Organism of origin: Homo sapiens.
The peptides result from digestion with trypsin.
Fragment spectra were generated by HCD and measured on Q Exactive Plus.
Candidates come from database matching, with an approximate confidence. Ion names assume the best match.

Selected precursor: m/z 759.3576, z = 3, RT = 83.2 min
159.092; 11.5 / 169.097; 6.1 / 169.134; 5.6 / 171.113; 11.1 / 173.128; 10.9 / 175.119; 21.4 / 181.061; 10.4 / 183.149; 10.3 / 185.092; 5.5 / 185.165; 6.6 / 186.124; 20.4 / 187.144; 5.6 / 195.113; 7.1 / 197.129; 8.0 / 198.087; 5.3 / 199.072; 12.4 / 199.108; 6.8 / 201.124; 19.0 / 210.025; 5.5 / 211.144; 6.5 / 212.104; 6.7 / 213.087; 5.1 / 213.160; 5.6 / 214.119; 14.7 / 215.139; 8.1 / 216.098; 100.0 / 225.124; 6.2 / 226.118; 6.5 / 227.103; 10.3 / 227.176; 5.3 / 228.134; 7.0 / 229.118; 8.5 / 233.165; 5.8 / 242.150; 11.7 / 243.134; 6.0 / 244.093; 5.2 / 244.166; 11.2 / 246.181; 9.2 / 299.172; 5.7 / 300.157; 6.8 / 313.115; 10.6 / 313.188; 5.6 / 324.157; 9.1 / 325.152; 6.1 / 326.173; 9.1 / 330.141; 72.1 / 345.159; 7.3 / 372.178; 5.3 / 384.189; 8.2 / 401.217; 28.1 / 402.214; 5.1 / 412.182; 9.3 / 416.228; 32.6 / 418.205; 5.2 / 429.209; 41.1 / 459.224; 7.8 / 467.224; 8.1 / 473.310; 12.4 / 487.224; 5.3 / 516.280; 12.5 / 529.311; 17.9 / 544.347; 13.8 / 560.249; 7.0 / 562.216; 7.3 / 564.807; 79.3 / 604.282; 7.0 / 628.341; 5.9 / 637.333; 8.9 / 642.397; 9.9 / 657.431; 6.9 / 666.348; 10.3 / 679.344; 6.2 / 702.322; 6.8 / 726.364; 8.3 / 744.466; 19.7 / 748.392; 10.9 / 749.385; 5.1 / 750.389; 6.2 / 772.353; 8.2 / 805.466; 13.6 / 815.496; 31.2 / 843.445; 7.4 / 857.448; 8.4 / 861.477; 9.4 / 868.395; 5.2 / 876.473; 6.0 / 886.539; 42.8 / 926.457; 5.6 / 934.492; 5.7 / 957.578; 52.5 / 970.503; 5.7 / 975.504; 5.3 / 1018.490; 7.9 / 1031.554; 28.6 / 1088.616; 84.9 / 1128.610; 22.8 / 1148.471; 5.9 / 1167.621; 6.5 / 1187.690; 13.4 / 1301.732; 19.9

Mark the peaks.
175.119,y1+ +R
416.228,y4+ +PGS
529.311,y5+ +L
642.397,y6+ +I
805.466,y7+ +Y
934.492,y8+ +E
1031.554,y9+ +P
516.280,y9++
1128.610,y10+ +P
564.807,y10++
171.113,b2+ +GL
300.157,b3+ +E
562.216,b5+ +M(+15.99)D
772.353,b7+ +PI
1148.471,b10+ +DC(+57.02)T
313.188,y6-NH3++
324.157,int. PPE
326.173,int. DPI

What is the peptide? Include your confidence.
GLEM(+15.99)DPIDC(+57.02)TPPEYILPGSR
Match confidence: confident
Probable co-eluting peptide: SQNVMAAASIANIVK (2+, m/z 758.91): b2+ 216.098, y2+ 246.181, b3+ 330.141, b4+ 429.209, y4+ 473.310, y5+ 544.347, b5+ 560.249, y6+ 657.431, b7+ 702.322, y7+ 744.466, y8+ 815.496, y9+ 886.539, y10+ 957.578, y11+ 1088.616, y12+ 1187.690, y13+ 1301.732